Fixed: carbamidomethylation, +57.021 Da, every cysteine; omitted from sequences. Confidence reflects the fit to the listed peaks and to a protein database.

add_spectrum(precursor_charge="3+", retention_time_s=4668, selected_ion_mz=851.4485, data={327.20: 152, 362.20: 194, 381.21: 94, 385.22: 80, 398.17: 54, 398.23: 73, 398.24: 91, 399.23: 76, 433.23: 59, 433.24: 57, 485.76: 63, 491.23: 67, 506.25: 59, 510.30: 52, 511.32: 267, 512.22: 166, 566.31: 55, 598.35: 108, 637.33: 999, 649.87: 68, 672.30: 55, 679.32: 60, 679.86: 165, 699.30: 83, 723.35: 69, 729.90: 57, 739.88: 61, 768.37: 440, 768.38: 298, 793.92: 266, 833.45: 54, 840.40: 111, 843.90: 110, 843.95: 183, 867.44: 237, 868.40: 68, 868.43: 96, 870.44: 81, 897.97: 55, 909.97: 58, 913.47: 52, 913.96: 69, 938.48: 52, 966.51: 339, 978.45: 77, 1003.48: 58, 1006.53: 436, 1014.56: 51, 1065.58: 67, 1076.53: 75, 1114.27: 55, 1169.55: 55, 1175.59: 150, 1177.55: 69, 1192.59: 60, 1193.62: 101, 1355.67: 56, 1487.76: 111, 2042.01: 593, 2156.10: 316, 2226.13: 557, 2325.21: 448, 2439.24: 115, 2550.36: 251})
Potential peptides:
1) INVALSESTSKLDEVVVMGFASQK: 99%
Modified residues: none; Molecular formula: C111H186N28O38S; Theoretical neutral mass: 2551.3204 Da; Matched intensity: 55%; Backbone bonds with an ion: 15 of 23; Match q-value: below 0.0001; Source protein: SusC-like TonB-dependent receptor (Fjoh_4814, A5FAF5); Protein's organism: Flavobacterium johnsoniae; Measured neutral mass: 2551.324 Da; Order taken from the database: S8-D13, G19-F20, S22-K24
What each peak is: 327.20 b3; 362.20 y3; 381.21 b4-NH3; 398.24 b4; 433.24 y4; 511.32 b5; 598.35 b6; 637.33 y6; 679.86 b13++; 768.37 y7; 793.92 b15++; 867.44 y8; 913.47 y17++; 966.51 y9; 1065.58 y10; 1487.76 b14; 2042.01 y19; 2226.13 y21; 2325.21 y22; 2439.24 y23

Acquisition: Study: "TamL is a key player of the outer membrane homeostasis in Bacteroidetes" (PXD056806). The sample material stems from Flavobacterium johnsoniae. Recorded for this sample: medium: CYE medium. Digest: trypsin. These spectra were measured on timsTOF Pro.